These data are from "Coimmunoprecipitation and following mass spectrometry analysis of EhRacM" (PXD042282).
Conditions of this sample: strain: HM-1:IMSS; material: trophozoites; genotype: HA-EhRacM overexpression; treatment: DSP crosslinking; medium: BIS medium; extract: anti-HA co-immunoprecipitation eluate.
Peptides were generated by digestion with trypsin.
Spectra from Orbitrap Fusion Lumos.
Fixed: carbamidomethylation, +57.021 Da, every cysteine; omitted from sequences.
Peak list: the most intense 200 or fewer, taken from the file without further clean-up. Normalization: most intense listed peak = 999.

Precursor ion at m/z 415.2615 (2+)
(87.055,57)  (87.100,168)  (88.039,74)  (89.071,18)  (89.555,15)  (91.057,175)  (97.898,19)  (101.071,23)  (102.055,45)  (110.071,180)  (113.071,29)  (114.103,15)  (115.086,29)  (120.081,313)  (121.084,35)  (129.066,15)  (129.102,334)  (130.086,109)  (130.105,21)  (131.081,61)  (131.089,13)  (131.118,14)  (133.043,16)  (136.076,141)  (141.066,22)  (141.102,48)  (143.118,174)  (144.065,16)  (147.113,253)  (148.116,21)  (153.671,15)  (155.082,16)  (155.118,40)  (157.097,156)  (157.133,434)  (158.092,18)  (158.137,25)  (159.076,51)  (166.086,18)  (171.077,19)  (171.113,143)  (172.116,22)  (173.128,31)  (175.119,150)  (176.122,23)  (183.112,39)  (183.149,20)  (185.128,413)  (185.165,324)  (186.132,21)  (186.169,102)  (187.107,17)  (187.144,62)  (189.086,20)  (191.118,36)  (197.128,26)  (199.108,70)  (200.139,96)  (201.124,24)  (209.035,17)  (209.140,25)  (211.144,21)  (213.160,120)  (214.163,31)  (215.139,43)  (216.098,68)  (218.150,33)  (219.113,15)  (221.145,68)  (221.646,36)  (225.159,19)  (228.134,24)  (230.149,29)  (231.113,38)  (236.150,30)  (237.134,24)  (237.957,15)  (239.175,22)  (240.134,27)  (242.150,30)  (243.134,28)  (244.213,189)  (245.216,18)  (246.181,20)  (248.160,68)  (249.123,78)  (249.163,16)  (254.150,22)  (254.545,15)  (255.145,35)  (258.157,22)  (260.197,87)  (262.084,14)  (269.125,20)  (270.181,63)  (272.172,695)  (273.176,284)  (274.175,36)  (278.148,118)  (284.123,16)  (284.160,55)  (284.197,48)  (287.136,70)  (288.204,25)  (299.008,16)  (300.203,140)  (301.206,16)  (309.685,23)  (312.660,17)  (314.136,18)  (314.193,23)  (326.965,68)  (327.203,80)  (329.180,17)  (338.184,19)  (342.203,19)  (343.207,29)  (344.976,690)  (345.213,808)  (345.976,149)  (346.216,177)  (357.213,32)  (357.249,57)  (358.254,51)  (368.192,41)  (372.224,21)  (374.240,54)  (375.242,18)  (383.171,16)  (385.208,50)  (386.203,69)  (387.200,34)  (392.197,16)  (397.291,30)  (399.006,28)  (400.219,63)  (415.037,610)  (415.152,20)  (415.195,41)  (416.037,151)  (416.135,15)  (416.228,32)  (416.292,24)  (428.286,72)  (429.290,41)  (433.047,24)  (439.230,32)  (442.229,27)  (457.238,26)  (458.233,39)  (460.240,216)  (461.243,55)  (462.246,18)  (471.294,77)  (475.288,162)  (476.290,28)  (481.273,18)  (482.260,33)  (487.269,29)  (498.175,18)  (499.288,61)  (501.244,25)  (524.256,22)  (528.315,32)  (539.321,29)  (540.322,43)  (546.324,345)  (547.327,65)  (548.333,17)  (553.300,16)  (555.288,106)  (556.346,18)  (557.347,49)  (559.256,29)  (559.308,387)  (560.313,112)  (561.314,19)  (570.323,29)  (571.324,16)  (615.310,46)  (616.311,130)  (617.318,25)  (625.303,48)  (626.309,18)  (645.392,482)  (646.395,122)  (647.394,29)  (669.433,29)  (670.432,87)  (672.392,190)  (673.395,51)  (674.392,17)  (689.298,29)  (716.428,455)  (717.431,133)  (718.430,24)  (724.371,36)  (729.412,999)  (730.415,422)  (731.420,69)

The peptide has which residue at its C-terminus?
Lysine, symbol K.

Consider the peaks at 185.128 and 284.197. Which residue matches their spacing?
The distance between the peaks is 99.069, which fits the residue mass of valine (V), 99.068.

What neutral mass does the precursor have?
That works out to 828.508 Da: (m/z − 1.00728) × 2.

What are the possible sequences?
IAVATNIK, probability 0.99

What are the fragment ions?
  87.055 imm(N)
  129.102 y1-H2O+
  130.086 y1-NH3+
  130.105 y1-H2O+ M+1
  131.089 y1-NH3+ M+1
  147.113 y1+
  148.116 y1+ M+1
  157.133 a2+
  158.137 a2+ M+1
  185.128 b2+
  186.132 b2+ M+1
  242.150 AVA internal
  260.197 y2+
  269.125 ATN-H2O internal
  284.197 b3+
  287.136 ATN internal
  314.193 y6-H2O++
  329.180 TNI internal
  357.213 y3-NH3+
  374.240 y3+
  375.242 y3+ M+1
  386.203 VATN internal
  400.219 ATNI internal
  475.288 y4+
  476.290 y4+ M+1
  528.315 y5-H2O+
  546.324 y5+
  547.327 y5+ M+1
  548.333 y5+ M+2
  553.300 b6-NH3+
  570.323 b6+
  571.324 b6+ M+1
  645.392 y6+
  646.395 y6+ M+1
  647.394 y6+ M+2
  716.428 y7+
  717.431 y7+ M+1
  718.430 y7+ M+2

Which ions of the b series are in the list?
b2, b3 and b6.

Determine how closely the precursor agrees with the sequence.
Error +1.9 ppm vs. calculated m/z 415.2607.

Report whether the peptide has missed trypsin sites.
No missed cleavages.

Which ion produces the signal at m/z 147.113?
You are looking at y1+ at m/z 147.113, which corresponds to the last residue (K), charge 1+.